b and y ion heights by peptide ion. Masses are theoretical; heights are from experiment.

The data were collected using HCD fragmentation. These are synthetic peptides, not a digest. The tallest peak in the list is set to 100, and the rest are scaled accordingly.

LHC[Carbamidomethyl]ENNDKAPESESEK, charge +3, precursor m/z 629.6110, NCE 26
147.1128   3 = y1
251.1503   42 = b2
363.1874   4 = y3
403.1823   15 = y7^2
411.1809   4 = b3
438.7009   7 = y8^2
442.1718   1 = b7^2
502.7484   6 = y9^2
506.2193   5 = b8^2
540.2235   2 = b4
541.7378   29 = b9^2
560.2618   1 = y10^2
579.2620   4 = y5
617.2833   1 = y11^2
654.2664   2 = b5
654.7855   3 = b11^2
674.3047   4 = y12^2
708.3046   2 = y6
738.8260   7 = y13^2
762.8228   3 = b13^2
768.3093   2 = b6
805.3574   50 = y7
818.8414   100 = y14^2
870.8601   4 = b15^2
876.3945   18 = y8
883.3363   11 = b7
887.3708   5 = y15^2
1004.4895   2 = y9
1011.4313   4 = b8
1082.4684   3 = b9

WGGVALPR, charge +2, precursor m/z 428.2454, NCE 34
175.1190   12 = y1
244.1080   7 = b2
272.1717   17 = y2
301.1295   11 = b3
385.2558   12 = y3
400.1979   2 = b4
456.2929   49 = y4
555.3613   15 = y5
612.3828   41 = y6
669.4042   100 = y7

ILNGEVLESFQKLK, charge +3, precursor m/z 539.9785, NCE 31
147.1128   23 = y1
227.1754   36 = b2
260.1969   14 = y2
341.2183   2 = b3
375.7291   4 = y6^2
388.2918   14 = y3
440.2504   1 = y7^2
496.7924   9 = y8^2
516.3504   7 = y4
527.2824   4 = b5
546.3266   15 = y9^2
610.8479   10 = y10^2
626.3508   6 = b6
639.3586   36 = y11^2
663.4188   13 = y5
679.8694   5 = b12^2
696.3801   100 = y12^2
750.4509   45 = y6
752.9221   54 = y13^2
879.4935   64 = y7
992.5775   71 = y8
1091.6459   35 = y9
1220.6885   4 = y10
1277.7100   7 = y11

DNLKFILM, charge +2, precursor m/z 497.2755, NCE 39
150.0583   100 = y1
230.0771   63 = b2
263.1424   24 = y2
309.6659   1 = b5^2
343.1612   29 = b3
366.2080   1 = b6^2
376.2264   1 = y3
471.2562   14 = b4
523.2949   1 = y4
618.3246   40 = b5
651.3898   3 = y5
731.4086   18 = b6
764.4739   1 = y6
844.4927   1 = b7

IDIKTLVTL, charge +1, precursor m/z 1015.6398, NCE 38
229.1183   92 = b2
233.1496   13 = y2
342.2024   34 = b3
470.2973   33 = b4
571.3450   100 = b5
684.4291   20 = b6

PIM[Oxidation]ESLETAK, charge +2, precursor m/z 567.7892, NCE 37
147.1128   78 = y1
211.1441   97 = b2
218.1499   49 = y2
319.1976   100 = y3
358.1795   59 = b3
448.2402   45 = y4
462.7208   7 = y8^2
519.2628   6 = y9^2
561.3243   25 = y5
574.2542   25 = b5
648.3563   59 = y6
687.3382   12 = b6
777.3989   63 = y7
816.3808   13 = b7
917.4285   2 = b8
924.4343   78 = y8
1037.5183   18 = y9